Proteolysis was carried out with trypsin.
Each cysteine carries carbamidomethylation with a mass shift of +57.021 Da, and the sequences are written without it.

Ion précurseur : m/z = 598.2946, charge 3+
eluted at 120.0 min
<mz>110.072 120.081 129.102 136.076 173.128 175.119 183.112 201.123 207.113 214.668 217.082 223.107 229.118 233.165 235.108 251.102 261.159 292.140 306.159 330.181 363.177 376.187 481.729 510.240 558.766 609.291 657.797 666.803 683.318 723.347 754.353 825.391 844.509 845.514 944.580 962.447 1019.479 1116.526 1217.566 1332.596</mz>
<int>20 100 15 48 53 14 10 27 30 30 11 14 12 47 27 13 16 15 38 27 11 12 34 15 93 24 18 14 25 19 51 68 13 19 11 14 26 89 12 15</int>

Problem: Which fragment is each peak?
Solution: H immonium at 110.07, F immonium at 120.08, a2 at 173.13, y1 at 175.12, b2-H2O at 183.11, b2 at 201.12, int SF-CO at 207.11, int DT at 217.08, int ID at 229.12, int FI-CO at 233.17, int SF at 235.11, int FI at 261.16, int PGH at 292.14, y2 at 306.16, b3-H2O at 330.18, int PGHA at 363.18, int FID at 376.19, y8(2+) at 481.73, y9(2+) at 510.24, y10(2+) at 558.77, y11(2+) at 609.29, y12-H2O(2+) at 657.80, y12(2+) at 666.80, y5 at 683.32, y13(2+) at 723.35, y6 at 754.35, y7 at 825.39, y8 at 962.45, y9 at 1019.48, y10 at 1116.53, y11 at 1217.57, y12 at 1332.60

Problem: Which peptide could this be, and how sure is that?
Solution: ISFIDTPGHAAFTEMR, almost certain, 99%

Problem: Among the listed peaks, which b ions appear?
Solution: b2.